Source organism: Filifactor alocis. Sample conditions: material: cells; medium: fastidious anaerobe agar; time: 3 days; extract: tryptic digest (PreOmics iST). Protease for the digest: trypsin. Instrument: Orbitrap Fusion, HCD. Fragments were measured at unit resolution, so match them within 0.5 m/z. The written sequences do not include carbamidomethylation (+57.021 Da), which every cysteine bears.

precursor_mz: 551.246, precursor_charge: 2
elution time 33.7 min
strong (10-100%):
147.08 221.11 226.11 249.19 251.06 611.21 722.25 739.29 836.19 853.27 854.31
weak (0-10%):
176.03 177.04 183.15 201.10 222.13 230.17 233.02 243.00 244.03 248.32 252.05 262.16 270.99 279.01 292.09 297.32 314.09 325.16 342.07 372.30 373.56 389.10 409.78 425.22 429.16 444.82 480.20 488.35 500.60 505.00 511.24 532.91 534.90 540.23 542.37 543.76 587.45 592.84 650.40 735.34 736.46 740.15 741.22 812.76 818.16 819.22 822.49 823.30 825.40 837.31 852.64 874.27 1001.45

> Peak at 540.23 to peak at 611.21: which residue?
The residue matching the gap of 70.98 is alanine (A), residue mass 71.04.

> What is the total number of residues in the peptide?
It has 9 residues.

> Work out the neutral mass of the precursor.
Subtract 1.00728 from the m/z and multiply the result by 2: 1100.477 Da.

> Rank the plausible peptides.
TFNQADYDK (99%)

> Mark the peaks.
{"y1+": 147.08, "y2+": 262.16, "y3+": 425.22, "y4+": 540.23, "y5+": 611.21, "y6+": 739.29, "y7+": 853.27, "b2+": 249.19, "y2-H2O+": 244.03, "y6-NH3+": 722.25, "a2+": 221.11, "y6+ isotope": 740.15, "y7+ isotope": 854.31}

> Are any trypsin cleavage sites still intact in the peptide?
No site was missed.